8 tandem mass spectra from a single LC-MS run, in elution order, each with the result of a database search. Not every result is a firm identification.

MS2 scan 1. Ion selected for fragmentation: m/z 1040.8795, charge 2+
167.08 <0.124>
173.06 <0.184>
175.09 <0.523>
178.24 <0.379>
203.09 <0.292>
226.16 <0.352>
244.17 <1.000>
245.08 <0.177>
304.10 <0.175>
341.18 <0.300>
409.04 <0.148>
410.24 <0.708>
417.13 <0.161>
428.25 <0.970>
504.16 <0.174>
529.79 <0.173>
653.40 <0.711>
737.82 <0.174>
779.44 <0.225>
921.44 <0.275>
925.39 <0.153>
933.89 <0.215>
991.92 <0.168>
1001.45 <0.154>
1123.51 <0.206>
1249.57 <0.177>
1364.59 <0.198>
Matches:
1. AMGDEDS[+79.9663]GDSDTS[+79.9663]PKPSPK 0.65
2. AMGDEDSGDS[+79.9663]DTS[+79.9663]PKPSPK 0.10
3. AMGDEDS[+79.9663]GDSDT[+79.9663]SPKPSPK 0.05
4. anything else 0.20
Positional isomers that this scan does not fully resolve.
Fragment matches for the first candidate: {"y2": 244.17, "y4": 428.25, "y6": 653.40, "y4-H2O": 410.24, "a2": 175.09, "y2-H2O": 226.16, "b2": 203.09, "y8": 921.44, "y10": 1123.51, "y13-H3PO4": 1364.59, "GD internal": 173.06, "DE internal": 245.08, "MGD internal": 304.10, "GDED internal": 417.13}

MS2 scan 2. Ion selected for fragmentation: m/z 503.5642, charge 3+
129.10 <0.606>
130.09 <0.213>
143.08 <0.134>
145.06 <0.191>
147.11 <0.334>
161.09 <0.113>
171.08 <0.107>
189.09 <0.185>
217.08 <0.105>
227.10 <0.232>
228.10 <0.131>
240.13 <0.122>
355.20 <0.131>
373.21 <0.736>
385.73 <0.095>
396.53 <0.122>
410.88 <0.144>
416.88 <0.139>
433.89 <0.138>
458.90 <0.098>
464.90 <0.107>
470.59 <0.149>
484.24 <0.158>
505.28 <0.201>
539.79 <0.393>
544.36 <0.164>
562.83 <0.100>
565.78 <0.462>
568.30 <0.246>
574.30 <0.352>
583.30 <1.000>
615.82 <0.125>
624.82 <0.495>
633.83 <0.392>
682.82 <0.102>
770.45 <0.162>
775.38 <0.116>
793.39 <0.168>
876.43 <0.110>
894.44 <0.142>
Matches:
1. GSTSS[+79.9663]TRLHEPEK 0.90
Fragment matches: {"y10-H3PO4(2+)": 583.30, "y3": 373.21, "y1-H2O": 129.10, "y9-H3PO4(2+)": 539.79, "y11-H3PO4(2+)": 633.83, "y1": 147.11, "EP internal": 227.10, "y1-NH3": 130.09, "y8(2+)": 505.28, "b2": 145.06, "ST internal": 189.09, "y4-H2O": 484.24, "y3-H2O": 355.20, "b3-H2O": 228.10, "ST-CO internal": 161.09, "ST-H2O internal": 171.08, "y11(2+)": 682.82}

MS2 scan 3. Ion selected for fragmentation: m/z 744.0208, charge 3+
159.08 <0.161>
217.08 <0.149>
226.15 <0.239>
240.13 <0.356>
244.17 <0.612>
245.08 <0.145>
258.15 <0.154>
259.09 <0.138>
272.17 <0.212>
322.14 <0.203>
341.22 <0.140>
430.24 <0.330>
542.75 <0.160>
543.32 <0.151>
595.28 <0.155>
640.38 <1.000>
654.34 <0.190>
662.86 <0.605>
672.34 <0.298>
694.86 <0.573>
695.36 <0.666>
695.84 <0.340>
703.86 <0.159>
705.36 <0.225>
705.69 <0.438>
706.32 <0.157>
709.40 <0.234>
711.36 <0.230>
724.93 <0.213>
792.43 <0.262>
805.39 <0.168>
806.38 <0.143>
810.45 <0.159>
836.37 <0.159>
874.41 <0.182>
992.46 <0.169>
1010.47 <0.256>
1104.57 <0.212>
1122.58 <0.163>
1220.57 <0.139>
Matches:
1. TGYETSKKDPSQTS[+79.9663]PLGTPR 0.90
Fragment matches: {"y6": 640.38, "y4": 430.24, "b9": 1010.47, "y7-H3PO4": 709.40, "parent-H3PO4(3+)": 711.36, "y2": 272.17, "b3": 322.14, "b9-H2O": 992.46, "y11-H3PO4": 1122.58, "b2": 159.08, "y8-H3PO4": 810.45, "y5": 543.32, "y11": 1220.57}

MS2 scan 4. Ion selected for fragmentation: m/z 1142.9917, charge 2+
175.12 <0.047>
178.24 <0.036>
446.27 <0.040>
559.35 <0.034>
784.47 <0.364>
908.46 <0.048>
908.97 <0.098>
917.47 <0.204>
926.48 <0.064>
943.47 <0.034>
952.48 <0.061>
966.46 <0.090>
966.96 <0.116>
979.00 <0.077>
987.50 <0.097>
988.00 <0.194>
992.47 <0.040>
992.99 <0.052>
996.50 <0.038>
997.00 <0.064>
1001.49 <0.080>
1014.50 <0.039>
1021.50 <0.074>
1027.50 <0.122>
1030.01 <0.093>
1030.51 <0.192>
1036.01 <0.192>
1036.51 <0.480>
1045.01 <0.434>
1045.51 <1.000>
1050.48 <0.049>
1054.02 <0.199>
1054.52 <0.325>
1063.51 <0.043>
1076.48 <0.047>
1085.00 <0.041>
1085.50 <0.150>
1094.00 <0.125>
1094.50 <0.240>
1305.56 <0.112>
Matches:
1. DAS[+79.9663]PGRGSHSQSSS[+79.9663]PGALTLGR 0.75
2. DAS[+79.9663]PGRGSHSQS[+79.9663]SSPGALTLGR 0.05
3. anything else 0.20
Positional isomers that this scan does not fully resolve.
Fragment matches for the first candidate: {"y21-H3PO4(2+)": 1036.51, "y8": 784.47, "parent-H3PO4(2+) M+1": 1094.50, "y19-H3PO4(2+)": 917.47, "parent-H3PO4(2+)": 1094.00, "y19(2+) M+1": 966.96, "y19(2+)": 966.46, "y1": 175.12, "y21-H2O(2+)": 1076.48, "y4": 446.27, "y5": 559.35}

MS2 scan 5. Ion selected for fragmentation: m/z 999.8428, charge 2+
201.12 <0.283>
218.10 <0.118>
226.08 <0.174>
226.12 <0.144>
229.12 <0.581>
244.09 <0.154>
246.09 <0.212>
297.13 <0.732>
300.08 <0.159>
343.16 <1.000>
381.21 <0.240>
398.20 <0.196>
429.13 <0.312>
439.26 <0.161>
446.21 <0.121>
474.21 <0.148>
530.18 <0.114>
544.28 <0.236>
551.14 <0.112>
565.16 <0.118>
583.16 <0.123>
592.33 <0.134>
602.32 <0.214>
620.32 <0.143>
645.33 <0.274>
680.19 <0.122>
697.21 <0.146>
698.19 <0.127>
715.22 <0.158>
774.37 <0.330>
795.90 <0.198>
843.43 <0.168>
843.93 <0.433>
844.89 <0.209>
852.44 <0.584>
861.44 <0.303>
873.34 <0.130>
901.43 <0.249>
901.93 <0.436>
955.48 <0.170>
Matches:
1. VENMSSNQDGNDS[+79.9663]DEFM 0.65
2. VENMSS[+79.9663]NQDGNDSDEFM 0.20
3. VENMS[+79.9663]SNQDGNDSDEFM 0.05
Positional isomers that this scan does not fully resolve.
Fragment matches for the first candidate: {"b3": 343.16, "y2": 297.13, "b2": 229.12, "a2": 201.12, "b4": 474.21, "b8-NH3": 873.34}

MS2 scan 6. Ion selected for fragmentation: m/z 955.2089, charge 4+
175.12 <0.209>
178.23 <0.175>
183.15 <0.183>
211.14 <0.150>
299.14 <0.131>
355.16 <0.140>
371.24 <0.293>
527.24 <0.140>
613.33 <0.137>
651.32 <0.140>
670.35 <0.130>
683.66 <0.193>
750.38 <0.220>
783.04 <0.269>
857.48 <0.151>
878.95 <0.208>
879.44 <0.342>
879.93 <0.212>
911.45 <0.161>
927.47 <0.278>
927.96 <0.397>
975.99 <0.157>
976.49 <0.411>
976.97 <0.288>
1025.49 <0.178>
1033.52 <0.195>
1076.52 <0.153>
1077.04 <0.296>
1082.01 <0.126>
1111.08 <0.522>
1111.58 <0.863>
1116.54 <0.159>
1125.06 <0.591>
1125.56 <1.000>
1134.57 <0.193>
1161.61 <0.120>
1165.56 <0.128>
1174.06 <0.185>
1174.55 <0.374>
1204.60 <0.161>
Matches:
1. LPPSS[+79.9663]PQKLADVSAPSGGPPPPHSPYSGPPSRGS[+79.9663]PVR 0.30
2. LPPSS[+79.9663]PQKLADVSAPSGGPPPPHS[+79.9663]PYSGPPSRGSPVR 0.25
3. LPPS[+79.9663]SPQKLADVSAPSGGPPPPHSPYSGPPSRGS[+79.9663]PVR 0.05
4. LPPSS[+79.9663]PQKLADVSAPSGGPPPPHSPYSGPPS[+79.9663]RGSPVR 0.05
5. anything else 0.35
Positional isomers that this scan does not fully resolve.
Fragment matches for the first candidate: {"y23-H3PO4(2+) M+1": 1125.56, "y23-H3PO4(2+)": 1125.06, "y23(2+) M+1": 1174.55, "y17-H3PO4(2+) M+1": 879.44, "y3": 371.24, "y18-H3PO4(2+)": 927.47, "y23(3+)": 783.04, "y1": 175.12, "y17-H3PO4(2+)": 878.95, "y19(3+)": 683.66, "y23(2+)": 1174.06, "a2": 183.15, "y19-H3PO4(2+)": 975.99, "b2": 211.14, "y18(3+)": 651.32, "PSGG internal": 299.14, "y21(2+)": 1082.01}

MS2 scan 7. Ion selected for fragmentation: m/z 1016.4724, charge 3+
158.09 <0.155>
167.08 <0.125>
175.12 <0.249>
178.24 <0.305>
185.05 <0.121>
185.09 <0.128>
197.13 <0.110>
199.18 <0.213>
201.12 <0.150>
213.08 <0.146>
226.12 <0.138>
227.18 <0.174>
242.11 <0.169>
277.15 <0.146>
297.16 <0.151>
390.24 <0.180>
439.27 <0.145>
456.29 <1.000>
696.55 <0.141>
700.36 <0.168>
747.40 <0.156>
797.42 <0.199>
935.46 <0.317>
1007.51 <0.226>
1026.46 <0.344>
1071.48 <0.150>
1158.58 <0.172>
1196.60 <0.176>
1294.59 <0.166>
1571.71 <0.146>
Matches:
1. ILYLEDLDLSSSESGTTVC[+57.0215]S[+79.9663]PEDPALR 0.85
2. anything else 0.15
Fragment matches: {"y4": 456.29, "y9-H3PO4": 1026.46, "y1": 175.12, "a2": 199.18, "y7": 797.42, "b3": 390.24, "b2": 227.18, "y6": 700.36, "b6": 747.40, "y1-NH3": 158.09, "LS internal": 201.12, "y5-H2O(2+)": 277.15, "y4-NH3": 439.27}

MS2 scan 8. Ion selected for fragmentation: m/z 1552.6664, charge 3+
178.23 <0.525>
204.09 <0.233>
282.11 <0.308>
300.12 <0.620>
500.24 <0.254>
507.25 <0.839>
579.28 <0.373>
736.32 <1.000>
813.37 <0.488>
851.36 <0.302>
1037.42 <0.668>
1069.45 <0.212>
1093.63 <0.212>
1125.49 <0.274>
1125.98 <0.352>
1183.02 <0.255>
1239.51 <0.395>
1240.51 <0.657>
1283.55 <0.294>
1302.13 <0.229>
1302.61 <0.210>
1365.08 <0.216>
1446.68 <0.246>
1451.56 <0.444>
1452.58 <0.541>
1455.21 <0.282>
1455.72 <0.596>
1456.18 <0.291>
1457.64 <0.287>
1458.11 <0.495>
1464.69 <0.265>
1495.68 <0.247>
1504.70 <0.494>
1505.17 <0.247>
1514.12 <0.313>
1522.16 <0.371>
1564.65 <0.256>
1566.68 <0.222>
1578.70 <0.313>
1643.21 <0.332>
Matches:
1. [+42.0106]-SSTLS[+79.9663]PTDFDSLEIQGQYSDINNRWDLPDSDWDNDSSSAR 0.45
2. [+42.0106]-S[+79.9663]STLSPTDFDSLEIQGQYSDINNRWDLPDSDWDNDSSSAR 0.30
3. [+42.0106]-SST[+79.9663]LSPTDFDSLEIQGQYSDINNRWDLPDSDWDNDSSSAR 0.05
4. [+42.0106]-SS[+79.9663]TLSPTDFDSLEIQGQYSDINNRWDLPDSDWDNDSSSAR 0.05
5. anything else 0.15
Positional isomers that this scan does not fully resolve.
Fragment matches for the first candidate: {"y7": 736.32, "y5": 507.25, "y9": 1037.42, "b3-H2O": 300.12, "b8-H3PO4": 813.37, "y13": 1451.56, "y11": 1239.51, "b28-NH3(2+)": 1643.21, "y8": 851.36, "y19(2+)": 1125.49, "y14": 1564.65, "b5-H3PO4": 500.24}

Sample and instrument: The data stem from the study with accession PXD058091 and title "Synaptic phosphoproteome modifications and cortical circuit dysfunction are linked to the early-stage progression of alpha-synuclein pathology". The sample originates from Mus musculus. Sample details: strain: C57; material: sensorimotor cortex homogenate; treatment: monomeric alpha-synuclein (control); time: 3 months post-injection; extract: phosphopeptide enrichment (PolyMAC). The digesting enzyme was trypsin. Spectra were recorded on Orbitrap Fusion Lumos using HCD fragmentation.